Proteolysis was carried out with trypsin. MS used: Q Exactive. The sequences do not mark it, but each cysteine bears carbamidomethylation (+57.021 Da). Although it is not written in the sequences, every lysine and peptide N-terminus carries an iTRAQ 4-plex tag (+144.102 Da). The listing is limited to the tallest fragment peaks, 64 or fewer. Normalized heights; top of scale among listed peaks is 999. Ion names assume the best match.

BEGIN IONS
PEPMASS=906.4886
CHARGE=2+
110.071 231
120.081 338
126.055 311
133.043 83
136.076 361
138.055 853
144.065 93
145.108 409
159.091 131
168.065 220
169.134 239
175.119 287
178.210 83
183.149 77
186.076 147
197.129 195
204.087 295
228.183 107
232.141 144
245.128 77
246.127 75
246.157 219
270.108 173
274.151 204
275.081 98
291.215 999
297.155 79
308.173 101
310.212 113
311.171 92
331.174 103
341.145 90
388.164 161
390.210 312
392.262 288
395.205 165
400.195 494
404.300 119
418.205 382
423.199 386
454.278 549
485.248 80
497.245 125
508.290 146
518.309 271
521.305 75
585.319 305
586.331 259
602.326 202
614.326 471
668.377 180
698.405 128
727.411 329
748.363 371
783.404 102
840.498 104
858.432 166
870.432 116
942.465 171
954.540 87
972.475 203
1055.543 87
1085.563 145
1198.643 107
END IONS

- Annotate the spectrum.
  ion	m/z
y1 +K	291.215
y2 +Y	454.278
y3 +M	585.319
y4 +L	698.405
y5 +C	858.432
y6 +N	972.475
y7 +L	1085.563
y8 +L	1198.643
b1 +E	274.151
b2 +G	331.174
b3 +S	418.205
b5 +PV	614.326
b6 +L	727.411
b7 +L	840.498
b8 +N	954.540
b3-H2O	400.195
b4-H2O	497.245
a1	246.157
a3	390.210
a5	586.331
int. PV-CO	169.134
int. PV	197.129
int. NC	275.081
int. PVL	310.212
int. LNC	388.164
Imm-C(cam)	133.043
Imm-Y	136.076
tag ion	145.108

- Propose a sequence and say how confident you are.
  EGSPVLLNCLMYK
Reliability: confident
Runners-up: -

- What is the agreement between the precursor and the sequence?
  That is an error of +3.4 ppm, since the calculated m/z is 906.4855.